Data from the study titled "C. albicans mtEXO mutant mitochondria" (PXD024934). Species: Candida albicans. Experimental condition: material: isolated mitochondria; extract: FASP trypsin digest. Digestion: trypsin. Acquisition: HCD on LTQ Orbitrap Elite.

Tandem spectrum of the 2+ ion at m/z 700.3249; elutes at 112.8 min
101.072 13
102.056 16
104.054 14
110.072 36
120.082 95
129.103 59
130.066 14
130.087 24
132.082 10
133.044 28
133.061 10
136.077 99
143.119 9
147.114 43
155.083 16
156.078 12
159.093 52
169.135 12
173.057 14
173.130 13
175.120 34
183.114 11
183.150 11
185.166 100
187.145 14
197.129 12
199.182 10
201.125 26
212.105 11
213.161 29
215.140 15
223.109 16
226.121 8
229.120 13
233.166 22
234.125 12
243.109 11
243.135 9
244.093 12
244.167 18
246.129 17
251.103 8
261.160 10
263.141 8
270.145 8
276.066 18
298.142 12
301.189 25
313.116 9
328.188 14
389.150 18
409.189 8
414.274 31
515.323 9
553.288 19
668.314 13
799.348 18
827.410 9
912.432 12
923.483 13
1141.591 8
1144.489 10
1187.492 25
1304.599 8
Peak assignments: 147.114 y1; 553.288 y4; 668.314 y5; 799.348 y6; 912.432 y7; 1187.492 y9; 213.161 b2; 328.188 b3; 129.103 y1-H2O; 130.087 y1-NH3; 185.166 a2; 389.150 internal-IDC[Carbamidomethyl]; 104.054 Imm-M; 120.082 Imm-F; 133.044 Imm-C(cam)
Rank 1: VIDC[Carbamidomethyl]LMDC[Carbamidomethyl]FVK (high)
Formula: C60H98N14O18S3; Theoretical neutral mass: 1398.6346 Da; Bonds covered: 7 of 10; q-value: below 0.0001; From protein: Hgh1p (HGH1, Q5AMR0); Species: Candida albicans; Measured neutral mass: 1398.635 Da; Order not shown by the fragments: V1-I2, C8-V10